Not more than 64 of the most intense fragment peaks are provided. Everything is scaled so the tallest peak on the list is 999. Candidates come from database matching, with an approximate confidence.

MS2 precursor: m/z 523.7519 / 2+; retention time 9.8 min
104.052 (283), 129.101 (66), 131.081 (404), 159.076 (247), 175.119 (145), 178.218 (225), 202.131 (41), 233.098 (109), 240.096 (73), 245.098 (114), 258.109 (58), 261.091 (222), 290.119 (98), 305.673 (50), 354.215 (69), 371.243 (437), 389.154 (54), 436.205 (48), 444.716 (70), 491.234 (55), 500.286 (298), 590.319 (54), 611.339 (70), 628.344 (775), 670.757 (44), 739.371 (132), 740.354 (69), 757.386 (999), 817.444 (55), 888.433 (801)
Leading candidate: SAMEQEPVR
Match probability: 99%
Monoisotopic mass: 1045.4862 Da
Intensity explained: 87%
Bond coverage: 6 of 8
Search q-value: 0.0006
Observed mass: 1045.489 Da
Ions assigned:
104.052 283 immonium M
129.101 66 unassigned
131.081 404 a2+
159.076 247 b2+
175.119 145 y1+
178.218 225 unassigned
202.131 41 unassigned
233.098 109 internal ME-CO
240.096 73 internal EQ-H2O
245.098 114 unassigned
258.109 58 internal EQ
261.091 222 internal ME
290.119 98 b3+
305.673 50 y5-H2O++
354.215 69 y3-NH3+
371.243 437 y3+
389.154 54 unassigned
436.205 48 y7-NH3++
444.716 70 y7++
491.234 55 unassigned
500.286 298 y4+
590.319 54 unassigned
611.339 70 unassigned
628.344 775 y5+
670.757 44 unassigned
739.371 132 y6-H2O+
740.354 69 y6-NH3+
757.386 999 y6+
817.444 55 unassigned
888.433 801 y7+

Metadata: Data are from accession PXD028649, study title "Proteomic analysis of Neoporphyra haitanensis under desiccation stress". The material is from Pyropia haitanensis. enzyme=trypsin. Instrument: Orbitrap Fusion Lumos (fragmentation by HCD).